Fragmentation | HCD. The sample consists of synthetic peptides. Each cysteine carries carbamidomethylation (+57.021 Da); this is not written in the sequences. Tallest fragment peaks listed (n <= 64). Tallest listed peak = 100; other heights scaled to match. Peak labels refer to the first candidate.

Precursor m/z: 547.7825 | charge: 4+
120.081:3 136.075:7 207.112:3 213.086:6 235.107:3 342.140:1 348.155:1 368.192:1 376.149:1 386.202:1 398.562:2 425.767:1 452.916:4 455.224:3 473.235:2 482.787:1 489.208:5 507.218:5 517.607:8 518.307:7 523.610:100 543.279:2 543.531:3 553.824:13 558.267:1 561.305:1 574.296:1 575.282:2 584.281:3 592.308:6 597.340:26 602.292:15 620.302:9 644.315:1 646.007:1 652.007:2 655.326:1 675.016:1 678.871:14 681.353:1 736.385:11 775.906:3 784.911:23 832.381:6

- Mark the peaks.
  y14(3+) = 523.610 | y11(2+) = 597.340 | y14(2+) = 784.911 | b7-H2O = 602.292 | y12(2+) = 678.871 | y10(2+) = 553.824 | y13(2+) = 736.385 | b7 = 620.302 | Y immonium = 136.075 | y9(2+) = 518.307 | b9 = 832.381 | internal PD = 213.086 | a7 = 592.308 | b6 = 507.218 | b6-H2O = 489.208 | y12(3+) = 452.916 | p-NH3(4+) = 543.531 | F immonium = 120.081 | b2 = 235.107 | a2 = 207.112 | y14-H2O(2+) = 775.906 | p-H2O(4+) = 543.279 | y19(3+) = 652.007 | y11(3+) = 398.562 | y8(2+) = 482.787 | y15(3+) = 561.305 | y7(2+) = 425.767 | internal PDY = 376.149

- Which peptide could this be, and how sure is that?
  FSGTGGLPDYSAANPIKVTHR 99%

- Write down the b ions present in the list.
  b2, b6, b7 and b9.